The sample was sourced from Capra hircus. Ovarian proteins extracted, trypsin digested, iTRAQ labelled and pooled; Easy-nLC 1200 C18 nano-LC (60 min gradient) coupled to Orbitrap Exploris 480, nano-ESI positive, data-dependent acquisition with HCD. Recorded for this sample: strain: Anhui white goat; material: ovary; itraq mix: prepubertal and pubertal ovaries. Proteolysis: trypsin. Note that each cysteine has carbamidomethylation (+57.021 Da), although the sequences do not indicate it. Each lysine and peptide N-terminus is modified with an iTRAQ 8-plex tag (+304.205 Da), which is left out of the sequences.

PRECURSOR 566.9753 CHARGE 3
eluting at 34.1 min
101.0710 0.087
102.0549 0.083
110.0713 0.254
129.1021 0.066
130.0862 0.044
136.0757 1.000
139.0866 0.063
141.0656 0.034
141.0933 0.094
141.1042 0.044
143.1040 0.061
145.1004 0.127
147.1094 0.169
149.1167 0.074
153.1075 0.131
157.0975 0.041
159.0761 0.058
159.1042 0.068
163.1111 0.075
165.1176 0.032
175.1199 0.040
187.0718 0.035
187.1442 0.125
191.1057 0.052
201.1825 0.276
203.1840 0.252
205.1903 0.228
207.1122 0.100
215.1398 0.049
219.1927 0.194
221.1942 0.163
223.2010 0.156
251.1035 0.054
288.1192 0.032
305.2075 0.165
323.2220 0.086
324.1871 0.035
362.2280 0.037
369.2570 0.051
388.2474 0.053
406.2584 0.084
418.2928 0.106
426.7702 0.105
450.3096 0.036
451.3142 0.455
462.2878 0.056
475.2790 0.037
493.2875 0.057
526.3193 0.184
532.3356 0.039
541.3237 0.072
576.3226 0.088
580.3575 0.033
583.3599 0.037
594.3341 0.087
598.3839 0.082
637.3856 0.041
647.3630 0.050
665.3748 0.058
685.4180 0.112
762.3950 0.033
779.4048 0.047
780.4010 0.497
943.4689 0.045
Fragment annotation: 451.3142: y1; 598.3839: y2; 685.4180: y3; 406.2584: b1; 493.2875: b2; 594.3341: b3; 665.3748: b4; 780.4010: b5; 943.4689: b6; 475.2790: b2-H2O; 576.3226: b3-H2O; 647.3630: b4-H2O; 762.3950: b5-H2O; 288.1192: internal TAD; 136.0757: immonium Y
Assignment: TSTADYASFK (very high, 99%)
Mods: only the fixed ones
Precursor error: -2.6 ppm
Matched intensity: 38%
Bond coverage: 9 of 9
Measured neutral mass: 1697.904 Da
Stretches of unproven order: none